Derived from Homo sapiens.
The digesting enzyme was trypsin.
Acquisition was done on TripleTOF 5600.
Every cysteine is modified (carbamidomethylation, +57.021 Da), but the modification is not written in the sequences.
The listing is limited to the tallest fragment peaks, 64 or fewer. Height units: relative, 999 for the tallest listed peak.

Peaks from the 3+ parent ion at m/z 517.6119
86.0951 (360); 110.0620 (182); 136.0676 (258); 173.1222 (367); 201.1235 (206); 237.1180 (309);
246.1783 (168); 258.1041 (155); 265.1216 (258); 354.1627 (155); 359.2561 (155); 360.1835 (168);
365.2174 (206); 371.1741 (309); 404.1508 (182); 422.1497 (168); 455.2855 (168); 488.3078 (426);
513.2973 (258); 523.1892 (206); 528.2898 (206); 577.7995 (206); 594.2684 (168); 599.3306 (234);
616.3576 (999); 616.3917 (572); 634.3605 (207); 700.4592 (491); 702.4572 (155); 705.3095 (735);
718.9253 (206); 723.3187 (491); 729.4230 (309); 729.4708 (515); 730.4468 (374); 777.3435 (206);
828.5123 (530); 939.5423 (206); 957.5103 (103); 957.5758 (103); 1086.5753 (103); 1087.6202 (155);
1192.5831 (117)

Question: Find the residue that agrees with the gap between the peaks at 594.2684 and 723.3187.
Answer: The step is 129.0503; glutamate (E) has residue mass 129.0426 and matches it.

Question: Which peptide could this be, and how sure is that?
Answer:
  SLTYEEVLQELVK (very high, 99%)

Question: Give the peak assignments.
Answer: imm L/I 86.10, b2 201.12, y2 246.18, y4 488.31, b5 594.27, y5-NH3 599.33, y5 616.36, b6-H2O 705.31, b6 723.32, y7 828.51, y8-H2O 939.54, y8 957.58, b10 1192.58